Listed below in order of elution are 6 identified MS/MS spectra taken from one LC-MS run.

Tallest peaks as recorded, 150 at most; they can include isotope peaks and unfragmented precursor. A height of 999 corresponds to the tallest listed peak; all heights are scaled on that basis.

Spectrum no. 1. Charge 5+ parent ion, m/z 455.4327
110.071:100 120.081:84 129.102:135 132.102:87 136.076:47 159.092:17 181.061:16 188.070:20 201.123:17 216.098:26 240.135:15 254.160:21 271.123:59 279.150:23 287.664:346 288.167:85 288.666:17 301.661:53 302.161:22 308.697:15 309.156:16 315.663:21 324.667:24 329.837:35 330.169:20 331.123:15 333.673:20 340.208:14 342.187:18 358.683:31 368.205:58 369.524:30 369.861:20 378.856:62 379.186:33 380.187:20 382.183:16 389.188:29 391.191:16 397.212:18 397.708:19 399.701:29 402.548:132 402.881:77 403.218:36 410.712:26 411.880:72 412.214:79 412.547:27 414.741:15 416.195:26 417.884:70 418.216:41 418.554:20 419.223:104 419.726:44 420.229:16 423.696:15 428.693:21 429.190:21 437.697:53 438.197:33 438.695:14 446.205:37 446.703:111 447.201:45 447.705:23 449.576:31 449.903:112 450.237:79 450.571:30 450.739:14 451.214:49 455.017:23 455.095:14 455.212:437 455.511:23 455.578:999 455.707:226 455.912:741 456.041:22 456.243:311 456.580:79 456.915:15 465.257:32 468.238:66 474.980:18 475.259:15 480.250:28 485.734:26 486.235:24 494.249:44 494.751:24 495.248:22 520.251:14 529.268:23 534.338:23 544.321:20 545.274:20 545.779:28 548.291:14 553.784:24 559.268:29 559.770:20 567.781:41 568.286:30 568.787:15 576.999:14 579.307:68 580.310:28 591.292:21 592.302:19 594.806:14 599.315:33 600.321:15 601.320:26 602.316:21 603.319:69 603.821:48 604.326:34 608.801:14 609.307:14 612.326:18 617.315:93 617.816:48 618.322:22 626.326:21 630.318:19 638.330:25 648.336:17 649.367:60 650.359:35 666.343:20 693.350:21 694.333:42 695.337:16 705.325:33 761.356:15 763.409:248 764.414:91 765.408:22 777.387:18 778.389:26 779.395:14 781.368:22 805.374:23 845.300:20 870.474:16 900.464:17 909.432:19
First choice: MRYKSQDPRNPHNDRFVL, probability 99%
Elemental formula: C98H153N33O28S
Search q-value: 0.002
Species: Homo sapiens
Observed mass: 2272.127 Da
Peak assignments: y1 (132.102) | y4 (534.338) | y5 (649.367) | y6 (763.409) | y7 (900.464) | b3 (451.214) | b4 (579.307) | b5 (666.343) | b5^2+ (333.673) | b6^2+ (397.708) | b7 (909.432) | b2-NH3 (271.123) | b5-H2O (648.336) | b5-H2O^2+ (324.667) | b6-NH3^2+ (389.188) | b7-H2O^2+ (446.205) | b7-NH3^2+ (446.703) | int(SQD) (331.123) | int(PRN) (368.205) | int(PRNP) (465.257) | int(PRNPH) (602.316) | immonium H (110.071) | immonium F (120.081) | immonium Y (136.076) | b7-NH3^2+ iso1 (447.201) | b7-NH3^2+ iso2 (447.705) | b4 iso1 (580.310) | y6 iso1 (764.414)

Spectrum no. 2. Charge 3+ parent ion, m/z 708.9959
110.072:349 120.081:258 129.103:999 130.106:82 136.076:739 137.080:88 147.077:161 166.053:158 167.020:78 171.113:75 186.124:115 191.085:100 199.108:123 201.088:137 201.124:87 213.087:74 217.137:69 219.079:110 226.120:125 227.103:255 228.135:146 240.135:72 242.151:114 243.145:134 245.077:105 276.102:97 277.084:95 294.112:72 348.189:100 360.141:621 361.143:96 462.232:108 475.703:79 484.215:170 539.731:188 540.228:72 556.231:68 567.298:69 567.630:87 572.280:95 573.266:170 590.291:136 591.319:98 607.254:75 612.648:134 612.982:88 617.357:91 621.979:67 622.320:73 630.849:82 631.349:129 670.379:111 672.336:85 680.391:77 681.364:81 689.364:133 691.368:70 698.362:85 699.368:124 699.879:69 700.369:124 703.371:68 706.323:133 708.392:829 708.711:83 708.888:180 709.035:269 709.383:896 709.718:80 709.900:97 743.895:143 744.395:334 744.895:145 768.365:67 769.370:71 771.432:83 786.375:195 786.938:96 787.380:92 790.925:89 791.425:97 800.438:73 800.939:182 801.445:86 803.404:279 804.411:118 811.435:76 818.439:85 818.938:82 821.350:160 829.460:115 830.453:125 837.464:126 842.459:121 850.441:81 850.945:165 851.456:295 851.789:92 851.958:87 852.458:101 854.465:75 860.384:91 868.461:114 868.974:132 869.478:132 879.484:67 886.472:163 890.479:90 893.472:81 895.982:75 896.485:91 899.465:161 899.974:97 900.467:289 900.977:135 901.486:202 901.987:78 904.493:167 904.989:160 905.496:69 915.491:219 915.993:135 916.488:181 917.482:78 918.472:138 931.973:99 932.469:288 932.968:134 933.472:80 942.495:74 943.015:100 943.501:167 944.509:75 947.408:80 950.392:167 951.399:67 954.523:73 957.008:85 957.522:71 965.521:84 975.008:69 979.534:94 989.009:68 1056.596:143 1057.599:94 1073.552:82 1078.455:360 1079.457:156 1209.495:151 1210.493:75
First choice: MSMKEVDEQMLNVQNKNS, probability 99%
Elemental formula: C85H145N25O32S3
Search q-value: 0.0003
Observed mass: 2123.966 Da
Peak assignments: y3 (348.189) | y4 (462.232) | y5 (590.291) | y6 (689.364) | y7 (803.404) | b2 (219.079) | b5 (607.254) | b6 (706.323) | b7 (821.350) | b8 (950.392) | b8^2+ (475.703) | b9 (1078.455) | b9^2+ (539.731) | b10 (1209.495) | y5-H2O (572.280) | y5-NH3 (573.266) | y6-NH3 (672.336) | y7-NH3 (786.375) | y8-NH3 (899.465) | a2 (191.085) | b9^2+ iso1 (540.228) | y7-NH3 iso1 (787.380) | y7 iso1 (804.411) | b8 iso1 (951.399) | b9 iso1 (1079.457) | b10 iso1 (1210.493)

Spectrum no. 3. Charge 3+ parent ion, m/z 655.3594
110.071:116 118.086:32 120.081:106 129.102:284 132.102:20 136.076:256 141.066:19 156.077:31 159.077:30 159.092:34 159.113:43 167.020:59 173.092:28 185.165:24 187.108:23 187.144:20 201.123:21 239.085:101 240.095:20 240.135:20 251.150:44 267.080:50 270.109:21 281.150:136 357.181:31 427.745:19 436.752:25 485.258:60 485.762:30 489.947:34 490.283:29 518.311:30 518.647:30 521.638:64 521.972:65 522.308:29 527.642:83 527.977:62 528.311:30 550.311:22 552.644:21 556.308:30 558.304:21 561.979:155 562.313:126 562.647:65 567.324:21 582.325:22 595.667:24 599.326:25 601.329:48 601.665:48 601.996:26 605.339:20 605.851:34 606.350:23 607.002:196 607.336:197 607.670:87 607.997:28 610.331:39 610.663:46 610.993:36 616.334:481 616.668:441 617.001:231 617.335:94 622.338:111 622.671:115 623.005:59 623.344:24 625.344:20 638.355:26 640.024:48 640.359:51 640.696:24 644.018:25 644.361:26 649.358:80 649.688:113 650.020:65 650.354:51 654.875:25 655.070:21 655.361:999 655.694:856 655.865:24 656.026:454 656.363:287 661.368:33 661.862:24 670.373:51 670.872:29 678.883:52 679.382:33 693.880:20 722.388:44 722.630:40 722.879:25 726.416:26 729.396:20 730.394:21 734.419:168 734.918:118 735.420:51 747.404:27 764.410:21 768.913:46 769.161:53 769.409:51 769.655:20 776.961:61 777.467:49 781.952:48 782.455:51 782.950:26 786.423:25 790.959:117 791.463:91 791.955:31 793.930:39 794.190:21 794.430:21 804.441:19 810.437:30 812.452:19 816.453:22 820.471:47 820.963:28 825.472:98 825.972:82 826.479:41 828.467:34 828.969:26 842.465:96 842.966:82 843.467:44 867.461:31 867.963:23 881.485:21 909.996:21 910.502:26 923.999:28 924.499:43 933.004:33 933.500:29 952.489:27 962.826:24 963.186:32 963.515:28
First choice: AEREIVRDIKEKLCYV, probability 99%
Elemental formula: C86H146N24O26S
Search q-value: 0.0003
Observed mass: 1963.056 Da
Peak assignments: y1 (118.086) | y2 (281.150) | y5 (625.344) | y13^2+ (804.441) | b7^2+ (427.745) | b8^2+ (485.258) | b10^2+ (605.851) | b11^2+ (670.373) | b12^2+ (734.419) | b13^2+ (790.959) | b14^2+ (842.465) | b15^2+ (923.999) | b8-NH3 (952.489) | b11-H2O^2+ (661.368) | b13-H2O^2+ (781.952) | b13-NH3^2+ (782.455) | a2 (173.092) | precursor-H2O^3+ (649.358) | precursor-NH3^3+ (649.688) | precursor^3+ (655.361) | immonium Y (136.076) | b8^2+ iso1 (485.762) | b10^2+ iso1 (606.350) | precursor-NH3^3+ iso1 (650.020) | precursor-NH3^3+ iso2 (650.354) | precursor^3+ iso1 (655.694) | precursor^3+ iso2 (656.026) | precursor^3+ iso3 (656.363) | b11^2+ iso1 (670.872) | b12^2+ iso1 (734.918) | b12^2+ iso2 (735.420) | b13-NH3^2+ iso1 (782.950) | b13^2+ iso1 (791.463) | b14^2+ iso1 (842.966) | b14^2+ iso2 (843.467) | b15^2+ iso1 (924.499)

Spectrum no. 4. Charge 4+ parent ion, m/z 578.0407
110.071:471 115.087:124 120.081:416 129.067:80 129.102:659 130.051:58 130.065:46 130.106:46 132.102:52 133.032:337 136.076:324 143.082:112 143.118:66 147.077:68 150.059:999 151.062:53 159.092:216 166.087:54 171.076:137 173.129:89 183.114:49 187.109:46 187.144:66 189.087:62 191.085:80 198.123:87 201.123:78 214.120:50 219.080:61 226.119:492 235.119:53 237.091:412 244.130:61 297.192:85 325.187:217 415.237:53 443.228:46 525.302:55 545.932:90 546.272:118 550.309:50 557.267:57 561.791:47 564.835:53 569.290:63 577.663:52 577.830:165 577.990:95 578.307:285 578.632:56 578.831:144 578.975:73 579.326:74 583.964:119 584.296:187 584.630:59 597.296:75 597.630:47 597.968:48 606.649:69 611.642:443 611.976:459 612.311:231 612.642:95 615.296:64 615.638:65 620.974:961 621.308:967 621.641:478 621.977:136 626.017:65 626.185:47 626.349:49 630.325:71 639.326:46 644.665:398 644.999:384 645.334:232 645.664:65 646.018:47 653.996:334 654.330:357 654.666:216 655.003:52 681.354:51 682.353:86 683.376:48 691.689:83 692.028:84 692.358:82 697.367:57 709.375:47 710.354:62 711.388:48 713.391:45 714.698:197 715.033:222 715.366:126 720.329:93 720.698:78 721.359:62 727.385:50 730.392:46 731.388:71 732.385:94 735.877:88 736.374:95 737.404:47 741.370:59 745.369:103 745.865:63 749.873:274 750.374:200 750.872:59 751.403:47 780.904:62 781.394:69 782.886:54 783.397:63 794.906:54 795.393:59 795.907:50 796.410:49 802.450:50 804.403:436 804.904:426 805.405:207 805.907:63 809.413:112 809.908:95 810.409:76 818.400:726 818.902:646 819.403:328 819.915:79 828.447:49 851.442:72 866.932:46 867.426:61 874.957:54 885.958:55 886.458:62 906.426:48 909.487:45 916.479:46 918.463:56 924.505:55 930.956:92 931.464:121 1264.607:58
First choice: AGDKANYWWLRHHPQVLSM, probability 99%
Elemental formula: C106H153N31O26S
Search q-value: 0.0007
Species: Homo sapiens
Observed mass: 2308.134 Da
Peak assignments: y1 (150.059) | y2 (237.091) | b2 (129.067) | b5 (443.228) | b6 (557.267) | b7 (720.329) | b12^2+ (749.873) | b13^2+ (818.400) | b13^3+ (545.932) | b14^2+ (866.932) | b15^2+ (930.956) | b15^3+ (620.974) | b16^3+ (653.996) | b17^3+ (691.689) | b18^3+ (720.698) | y2-H2O (219.080) | int(LS-CO) (173.129) | int(LS-H2O) (183.114) | int(PQ-CO) (198.123) | int(LS) (201.123) | int(PQ) (226.119) | int(HP) (235.119) | int(DK) (244.130) | int(PQV) (325.187) | int(PQVLS) (525.302) | immonium H (110.071) | immonium Y (136.076) | immonium W (159.092) | y1 iso1 (151.062) | b13^3+ iso1 (546.272) | b15^3+ iso1 (621.308) | b15^3+ iso2 (621.641) | b15^3+ iso3 (621.977) | b16^3+ iso1 (654.330) | b16^3+ iso2 (654.666) | b16^3+ iso3 (655.003) | b17^3+ iso1 (692.028) | b17^3+ iso2 (692.358) | b12^2+ iso1 (750.374) | b12^2+ iso2 (750.872) | b13^2+ iso1 (818.902) | b13^2+ iso2 (819.403) | b14^2+ iso1 (867.426) | b15^2+ iso1 (931.464)

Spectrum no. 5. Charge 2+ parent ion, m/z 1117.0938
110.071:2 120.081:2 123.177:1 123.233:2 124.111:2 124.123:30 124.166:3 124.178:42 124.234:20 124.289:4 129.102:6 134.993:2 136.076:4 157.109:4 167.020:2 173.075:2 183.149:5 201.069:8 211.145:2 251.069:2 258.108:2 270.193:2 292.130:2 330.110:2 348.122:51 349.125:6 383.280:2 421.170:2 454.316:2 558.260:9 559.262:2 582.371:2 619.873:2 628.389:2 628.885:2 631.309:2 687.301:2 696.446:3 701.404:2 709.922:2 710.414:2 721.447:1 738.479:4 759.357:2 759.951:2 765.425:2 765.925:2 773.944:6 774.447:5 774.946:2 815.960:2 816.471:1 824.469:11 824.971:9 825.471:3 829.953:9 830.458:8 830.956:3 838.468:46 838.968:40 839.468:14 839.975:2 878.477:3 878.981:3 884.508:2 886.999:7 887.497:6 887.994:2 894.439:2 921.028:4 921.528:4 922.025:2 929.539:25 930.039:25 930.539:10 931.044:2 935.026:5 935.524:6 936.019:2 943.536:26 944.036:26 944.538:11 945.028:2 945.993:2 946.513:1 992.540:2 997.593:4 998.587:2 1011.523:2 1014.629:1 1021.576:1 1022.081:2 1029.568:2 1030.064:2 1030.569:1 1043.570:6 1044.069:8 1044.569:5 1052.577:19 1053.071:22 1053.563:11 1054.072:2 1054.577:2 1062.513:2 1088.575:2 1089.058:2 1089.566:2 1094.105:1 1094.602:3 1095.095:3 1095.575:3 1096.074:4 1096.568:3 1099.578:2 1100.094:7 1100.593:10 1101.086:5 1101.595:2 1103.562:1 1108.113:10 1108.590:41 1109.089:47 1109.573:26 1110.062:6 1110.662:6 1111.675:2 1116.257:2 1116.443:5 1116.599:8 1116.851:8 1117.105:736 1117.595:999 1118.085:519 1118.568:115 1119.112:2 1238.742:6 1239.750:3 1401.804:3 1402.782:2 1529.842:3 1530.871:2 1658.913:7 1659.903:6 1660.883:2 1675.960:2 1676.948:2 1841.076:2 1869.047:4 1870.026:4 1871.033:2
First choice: RLIAQRYLLQYQEPIPCE, probability 99%
Elemental formula: C101H161N27O28S
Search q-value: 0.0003
Species: Homo sapiens
Observed mass: 2232.173 Da
Peak assignments: y2 (251.069) | y3 (348.122) | y5 (558.260) | y6 (687.301) | b2 (270.193) | b3 (383.280) | b4 (454.316) | b5 (582.371) | b6 (738.479) | b8 (1014.629) | b10^2+ (628.389) | b11^2+ (709.922) | b12^2+ (773.944) | b13 (1675.960) | b13^2+ (838.468) | b14^2+ (886.999) | b15^2+ (943.536) | b17^2+ (1043.570) | y3-H2O (330.110) | b6-NH3 (721.447) | b7-NH3 (884.508) | b8-NH3 (997.593) | b9-NH3 (1110.662) | b10-NH3 (1238.742) | b10-NH3^2+ (619.873) | b11-NH3 (1401.804) | b11-NH3^2+ (701.404) | b12-NH3 (1529.842) | b12-NH3^2+ (765.425) | b13-NH3 (1658.913) | b13-NH3^2+ (829.953) | b14-NH3^2+ (878.477) | b15-NH3 (1869.047) | b15-NH3^2+ (935.026) | precursor-H2O^2+ (1108.113) | precursor-NH3^2+ (1108.590) | int(PC-CO) (173.075) | int(PI-CO) (183.149) | int(PC) (201.069) | int(PI) (211.145) | int(QE) (258.108) | int(QY) (292.130) | int(YQE) (421.170) | immonium Y (136.076) | y3 iso1 (349.125) | y5 iso1 (559.262) | b12-NH3^2+ iso1 (765.925) | b12^2+ iso1 (774.447) | b12^2+ iso2 (774.946) | b13-NH3^2+ iso1 (830.458) | b13-NH3^2+ iso2 (830.956) | b13^2+ iso1 (838.968) | b13^2+ iso2 (839.468) | b13^2+ iso3 (839.975) | b14-NH3^2+ iso1 (878.981) | b14^2+ iso1 (887.497) | b14^2+ iso2 (887.994) | b15-NH3^2+ iso1 (935.524) | b15-NH3^2+ iso2 (936.019) | b15^2+ iso1 (944.036) | b15^2+ iso2 (944.538) | b17^2+ iso1 (1044.069) | b17^2+ iso2 (1044.569) | precursor-NH3^2+ iso1 (1109.089) | b10-NH3 iso1 (1239.750) | b13-NH3 iso1 (1659.903)

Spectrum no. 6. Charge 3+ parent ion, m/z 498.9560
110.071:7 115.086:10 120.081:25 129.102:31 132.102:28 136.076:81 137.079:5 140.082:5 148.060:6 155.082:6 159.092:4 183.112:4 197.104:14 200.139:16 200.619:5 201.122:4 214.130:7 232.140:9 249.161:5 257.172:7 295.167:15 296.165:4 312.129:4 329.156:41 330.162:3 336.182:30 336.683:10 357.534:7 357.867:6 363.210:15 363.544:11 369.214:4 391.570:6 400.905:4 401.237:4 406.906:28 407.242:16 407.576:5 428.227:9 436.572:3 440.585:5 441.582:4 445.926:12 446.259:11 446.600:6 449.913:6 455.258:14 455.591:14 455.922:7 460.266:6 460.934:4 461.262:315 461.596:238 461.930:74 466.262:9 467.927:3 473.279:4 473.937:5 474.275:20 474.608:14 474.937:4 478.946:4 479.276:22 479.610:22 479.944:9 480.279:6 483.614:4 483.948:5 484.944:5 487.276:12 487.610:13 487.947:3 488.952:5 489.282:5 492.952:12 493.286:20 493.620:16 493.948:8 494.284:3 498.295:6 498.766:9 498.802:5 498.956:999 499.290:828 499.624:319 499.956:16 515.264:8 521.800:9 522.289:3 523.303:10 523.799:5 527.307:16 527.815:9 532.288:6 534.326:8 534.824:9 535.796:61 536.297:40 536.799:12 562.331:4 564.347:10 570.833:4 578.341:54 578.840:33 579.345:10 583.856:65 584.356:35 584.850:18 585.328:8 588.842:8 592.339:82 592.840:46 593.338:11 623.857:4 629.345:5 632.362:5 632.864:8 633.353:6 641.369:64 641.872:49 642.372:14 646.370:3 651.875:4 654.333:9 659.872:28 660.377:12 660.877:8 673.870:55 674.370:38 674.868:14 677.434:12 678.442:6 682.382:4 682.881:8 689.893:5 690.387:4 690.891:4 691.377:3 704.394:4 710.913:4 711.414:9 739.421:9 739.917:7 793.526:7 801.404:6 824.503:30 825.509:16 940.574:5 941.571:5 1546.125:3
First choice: GRDVSRFLRLYL, probability 99%
Elemental formula: C68H111N21O17
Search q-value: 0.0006
Species: Homo sapiens
Observed mass: 1493.846 Da
Peak assignments: y1 (132.102) | y2 (295.167) | y4 (564.347) | y5 (677.434) | y6 (824.503) | y8^2+ (534.326) | y9^2+ (583.856) | y10^2+ (641.369) | b2 (214.130) | b3 (329.156) | b4 (428.227) | b6^2+ (336.182) | b8^2+ (466.262) | b11^2+ (682.382) | y10-H2O^2+ (632.362) | y11-NH3^2+ (710.913) | b2-NH3 (197.104) | b3-NH3 (312.129) | b6-NH3 (654.333) | b7-NH3 (801.404) | b9-NH3^2+ (535.796) | b10-NH3^2+ (592.339) | b11-NH3^2+ (673.870) | precursor-H2O^3+ (492.952) | precursor-NH3^3+ (493.286) | precursor^3+ (498.956) | immonium F (120.081) | immonium Y (136.076) | immonium Y iso1 (137.079) | b3 iso1 (330.162) | b6^2+ iso1 (336.683) | precursor-NH3^3+ iso1 (493.620) | precursor^3+ iso1 (499.290) | precursor^3+ iso2 (499.624) | precursor^3+ iso3 (499.956) | y8^2+ iso1 (534.824) | b9-NH3^2+ iso1 (536.297) | b9-NH3^2+ iso2 (536.799) | y9^2+ iso1 (584.356) | b10-NH3^2+ iso1 (592.840) | b10-NH3^2+ iso2 (593.338) | y10^2+ iso1 (641.872) | y10^2+ iso2 (642.372) | b11-NH3^2+ iso1 (674.370) | b11-NH3^2+ iso2 (674.868) | y5 iso1 (678.442) | y6 iso1 (825.509)

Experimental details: Species in the dataset: Escherichia coli and Homo sapiens. The study asks whether proteasome-derived peptides act as antimicrobial defense peptides and how proteasome composition changes during bacterial infection. A549 lung epithelial cells were infected with Salmonella enterica for 1 or 4 hours in triplicate and analysed by whole-cell shotgun proteomics, peptidomics of proteasome-derived peptides (MAPP) and proteasome pull-down proteomics. Sample conditions: strain: A549; material: cells. Data were acquired on peptides that had not been treated with a protease. Instrument = Orbitrap Exploris 480; fragmentation = HCD.